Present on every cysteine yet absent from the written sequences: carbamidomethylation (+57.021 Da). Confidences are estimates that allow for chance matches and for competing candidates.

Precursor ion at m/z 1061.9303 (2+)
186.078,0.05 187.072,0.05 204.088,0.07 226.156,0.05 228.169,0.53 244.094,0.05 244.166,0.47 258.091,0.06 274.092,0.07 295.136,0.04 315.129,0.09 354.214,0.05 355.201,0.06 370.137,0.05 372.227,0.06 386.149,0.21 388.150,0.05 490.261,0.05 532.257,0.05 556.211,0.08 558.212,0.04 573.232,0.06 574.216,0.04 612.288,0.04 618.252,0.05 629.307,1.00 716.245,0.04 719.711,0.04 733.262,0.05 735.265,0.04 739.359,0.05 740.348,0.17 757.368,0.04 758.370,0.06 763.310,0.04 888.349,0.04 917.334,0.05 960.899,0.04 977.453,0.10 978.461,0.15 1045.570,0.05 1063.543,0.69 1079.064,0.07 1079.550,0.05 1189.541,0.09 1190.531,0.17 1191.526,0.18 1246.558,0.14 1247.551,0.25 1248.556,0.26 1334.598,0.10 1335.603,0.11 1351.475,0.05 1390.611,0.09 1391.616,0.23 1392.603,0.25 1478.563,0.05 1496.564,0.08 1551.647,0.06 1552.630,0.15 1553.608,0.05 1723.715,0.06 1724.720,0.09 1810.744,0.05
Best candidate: ADQSGNCGSGPDGYQPCQPK
P(correct): 0.99
Mods: only the fixed ones
Molecular formula: C84H127N27O34S2
Theoretical neutral mass: 2121.8480 Da
Precursor mass error: -0.9 ppm
Intensity explained: 38%
Backbone bonds with an ion: 12 of 19
From protein: Disintegrin and metalloproteinase domain-containing protein 2 (ADAM2, F7CZH8)
Residues: 516-535
Measured neutral mass: 2121.846 Da
Stretches of unproven order: A1-D2, S4-N6, G8-S9, P11-D12, G13-Y14, P19-K20
Ions assigned:
b2 187.072
y2-H2O 226.156
y2 244.166
b3 315.129
y3-H2O 354.214
y3-NH3 355.201
y3 372.227
internal QPC 386.149
internal DQSG 388.150
y4 532.257
b6 573.232
y5-NH3 612.288
y5 629.307
b7 733.262
y6-NH3 740.348
y6 757.368
y8 977.453
y10 1189.541
y11 1246.558
y13 1390.611

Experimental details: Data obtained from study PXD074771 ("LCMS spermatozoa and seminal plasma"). Organism: Equus caballus. The sample: material: spermatozoa (semen pellet). The peptides come from proteins digested with trypsin. Instrument: Q Exactive HF, HCD.